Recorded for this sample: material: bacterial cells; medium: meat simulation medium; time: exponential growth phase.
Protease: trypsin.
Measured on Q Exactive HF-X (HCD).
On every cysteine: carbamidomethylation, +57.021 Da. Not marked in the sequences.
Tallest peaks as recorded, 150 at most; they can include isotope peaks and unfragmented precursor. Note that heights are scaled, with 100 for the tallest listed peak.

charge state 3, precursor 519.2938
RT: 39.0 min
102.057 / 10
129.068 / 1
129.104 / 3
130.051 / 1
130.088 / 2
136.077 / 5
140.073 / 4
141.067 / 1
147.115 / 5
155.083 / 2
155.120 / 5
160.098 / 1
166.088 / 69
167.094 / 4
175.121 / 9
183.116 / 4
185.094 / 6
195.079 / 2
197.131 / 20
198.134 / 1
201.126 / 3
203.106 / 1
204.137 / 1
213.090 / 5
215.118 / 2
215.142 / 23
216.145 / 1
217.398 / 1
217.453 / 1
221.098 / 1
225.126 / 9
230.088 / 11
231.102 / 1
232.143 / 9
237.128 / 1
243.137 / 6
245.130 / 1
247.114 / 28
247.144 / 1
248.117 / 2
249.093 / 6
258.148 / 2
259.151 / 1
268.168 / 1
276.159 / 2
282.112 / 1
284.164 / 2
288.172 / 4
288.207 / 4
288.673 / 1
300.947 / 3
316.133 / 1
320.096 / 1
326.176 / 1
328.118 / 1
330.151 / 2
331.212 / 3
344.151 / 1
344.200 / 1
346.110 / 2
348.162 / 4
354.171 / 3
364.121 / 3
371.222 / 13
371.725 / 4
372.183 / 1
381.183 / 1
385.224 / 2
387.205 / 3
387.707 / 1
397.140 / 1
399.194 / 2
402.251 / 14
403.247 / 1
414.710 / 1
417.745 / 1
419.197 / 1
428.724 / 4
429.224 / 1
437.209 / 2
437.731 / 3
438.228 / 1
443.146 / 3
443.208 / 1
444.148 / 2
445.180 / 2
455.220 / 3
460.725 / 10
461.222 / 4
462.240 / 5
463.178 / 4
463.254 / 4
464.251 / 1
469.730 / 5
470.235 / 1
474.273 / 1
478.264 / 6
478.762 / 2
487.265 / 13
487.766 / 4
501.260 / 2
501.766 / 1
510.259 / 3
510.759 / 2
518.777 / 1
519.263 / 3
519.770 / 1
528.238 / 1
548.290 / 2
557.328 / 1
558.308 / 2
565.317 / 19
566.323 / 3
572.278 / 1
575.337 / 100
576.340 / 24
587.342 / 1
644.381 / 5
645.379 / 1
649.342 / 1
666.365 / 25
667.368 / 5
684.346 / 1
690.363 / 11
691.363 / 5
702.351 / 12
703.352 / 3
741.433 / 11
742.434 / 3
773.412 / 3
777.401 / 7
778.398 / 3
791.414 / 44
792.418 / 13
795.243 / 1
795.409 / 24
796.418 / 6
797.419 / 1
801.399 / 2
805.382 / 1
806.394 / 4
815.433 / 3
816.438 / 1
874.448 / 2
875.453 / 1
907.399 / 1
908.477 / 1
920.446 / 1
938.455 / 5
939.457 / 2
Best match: KGTGTAADIPGLAQAGK (confidence 90%)
Molecular formula: C66H114N20O23
Explained intensity: 9%
Bonds covered: 7 of 16
Precursor neutral mass: 1554.860 Da
Peak labels: 147.115 = y1 +K, 204.137 = y2 +G, 474.273 = y5 +AQA, 644.381 = y7 +GL, 741.433 = y8 +P, 371.222 = y8++, 344.200 = b4, 702.351 = b8, 815.433 = b9 +I, 129.104 = y1-H2O, 130.088 = y1-NH3, 258.148 = y3-NH3, 385.224 = y4-H2O, 684.346 = b8-H2O, 371.725 = y8++ 13C, 645.379 = y7 13C, 703.352 = b8 13C, 742.434 = y8 13C, 816.438 = b9 13C